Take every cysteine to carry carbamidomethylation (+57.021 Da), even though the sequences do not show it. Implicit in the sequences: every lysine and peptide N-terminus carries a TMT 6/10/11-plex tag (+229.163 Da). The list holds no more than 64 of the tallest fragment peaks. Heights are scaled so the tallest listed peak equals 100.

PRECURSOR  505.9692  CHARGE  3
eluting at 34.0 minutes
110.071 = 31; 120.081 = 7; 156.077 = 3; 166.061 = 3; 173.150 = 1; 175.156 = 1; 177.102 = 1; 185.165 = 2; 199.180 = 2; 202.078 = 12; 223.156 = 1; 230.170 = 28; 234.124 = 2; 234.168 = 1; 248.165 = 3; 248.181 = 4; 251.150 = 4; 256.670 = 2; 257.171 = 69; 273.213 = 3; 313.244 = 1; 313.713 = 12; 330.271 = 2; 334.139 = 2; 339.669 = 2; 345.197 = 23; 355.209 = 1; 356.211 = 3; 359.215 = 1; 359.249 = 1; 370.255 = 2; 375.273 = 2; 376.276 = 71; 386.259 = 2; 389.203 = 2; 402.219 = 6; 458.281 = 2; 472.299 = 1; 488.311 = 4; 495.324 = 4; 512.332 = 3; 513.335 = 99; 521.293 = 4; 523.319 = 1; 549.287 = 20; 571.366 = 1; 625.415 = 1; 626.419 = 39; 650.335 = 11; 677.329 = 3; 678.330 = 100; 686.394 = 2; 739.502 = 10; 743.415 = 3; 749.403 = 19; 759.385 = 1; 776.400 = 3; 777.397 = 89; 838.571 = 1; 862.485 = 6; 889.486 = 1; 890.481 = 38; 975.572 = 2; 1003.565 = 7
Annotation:
* 376.276 = y1 +K
* 513.335 = y2 +H
* 257.171 = y2^2
* 626.419 = y3 +I
* 313.713 = y3^2
* 739.502 = y4 +I
* 370.255 = y4^2
* 838.571 = y5 +V
* 345.197 = b1 +N[Deamidated]
* 402.219 = b2 +G
* 549.287 = b3 +F
* 678.330 = b4 +E
* 777.397 = b5 +V
* 890.481 = b6 +I
* 1003.565 = b7 +I
* 359.249 = y1-NH3
* 495.324 = y2-H2O
* 759.385 = b5-H2O
* 521.293 = a3
* 650.335 = a4
* 749.403 = a5
* 862.485 = a6
* 975.572 = a7
* 223.156 = int IH-CO
* 251.150 = int IH
* 334.139 = int GFE
* 110.071 = H immonium
* 120.081 = F immonium
* 230.170 = intact tag
Suggested sequence: N[Deamidated]GFEVIIHK, 0.99
Modified residues: deamidation on N1 | Chemical formula: C65[13C]8H116N14[15N]2O18 | Theoretical neutral mass: 1514.8863 Da | Precursor error: -0.3 ppm | Bonds covered: 8 of 8 | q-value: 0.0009 | Order not fixed by the main ion series: none

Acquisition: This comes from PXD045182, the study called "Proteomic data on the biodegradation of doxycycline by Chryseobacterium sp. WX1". Organism of origin: Chryseobacterium sp. P567. Sample conditions: strain: WX1; material: cells; time: 24 h; medium: doxycycline degradation medium. The protease used was trypsin. Acquisition details: instrument Orbitrap Exploris 480, fragmentation HCD.